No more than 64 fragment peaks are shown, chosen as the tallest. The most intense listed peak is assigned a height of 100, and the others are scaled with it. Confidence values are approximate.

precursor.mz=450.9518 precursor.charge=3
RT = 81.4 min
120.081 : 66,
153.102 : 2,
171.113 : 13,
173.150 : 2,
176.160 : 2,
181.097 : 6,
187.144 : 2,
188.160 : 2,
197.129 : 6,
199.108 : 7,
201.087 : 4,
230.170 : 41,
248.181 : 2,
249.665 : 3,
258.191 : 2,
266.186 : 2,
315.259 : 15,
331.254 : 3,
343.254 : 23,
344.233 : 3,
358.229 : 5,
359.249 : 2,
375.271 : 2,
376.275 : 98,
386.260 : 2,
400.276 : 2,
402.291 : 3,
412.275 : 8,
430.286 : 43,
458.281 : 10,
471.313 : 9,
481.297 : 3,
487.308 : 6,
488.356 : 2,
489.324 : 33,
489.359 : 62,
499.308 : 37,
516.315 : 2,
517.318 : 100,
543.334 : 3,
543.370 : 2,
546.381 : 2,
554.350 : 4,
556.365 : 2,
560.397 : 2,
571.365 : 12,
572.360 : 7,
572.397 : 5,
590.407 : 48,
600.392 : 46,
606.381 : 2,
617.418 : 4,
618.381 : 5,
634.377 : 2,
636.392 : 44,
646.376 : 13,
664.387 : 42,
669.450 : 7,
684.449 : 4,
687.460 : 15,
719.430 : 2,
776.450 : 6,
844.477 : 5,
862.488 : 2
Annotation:
- imm. F, 120.081
- int(PT-CO), 171.113
- int(PT-H2O), 181.097
- int(PT), 199.108
- cleaved tag, 230.170
- a1, 315.259
- b1, 343.254
- y4++, 344.233
- y1-NH3, 359.249
- y1, 376.275
- a2, 402.291
- b2-H2O, 412.275
- b2, 430.286
- a3, 489.324
- y2, 489.359
- b3-H2O, 499.308
- b3, 517.318
- y3-H2O, 572.397
- y3, 590.407
- a4, 636.392
- b4-H2O, 646.376
- b4, 664.387
- y4-H2O, 669.450
- y4, 687.460
- b6-H2O, 844.477
- b6, 862.488
Top candidate: [+229.1629]-ISSFPTIK[+229.1629]
Match confidence: 0.99
Could also be: none
Modifications: a TMT 6/10/11-plex tag on the N-terminus and a TMT 6/10/11-plex tag on K8 | Chemical formula: C58[13C]8H109N11[15N]2O16 | Theoretical neutral mass: 1349.8324 Da | Error: +0.8 ppm | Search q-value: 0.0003 | Measured neutral mass: 1349.834 Da

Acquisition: Origin (species): Drosophila melanogaster. Recorded for this sample: run type: fraction series; strain: w1118; material: thorax (skeletal muscle), male; mixed conditions: age 1 week and 8 weeks; fraction: 12. The digesting enzyme was trypsin. MS instrument: Orbitrap Fusion | fragmentation: HCD.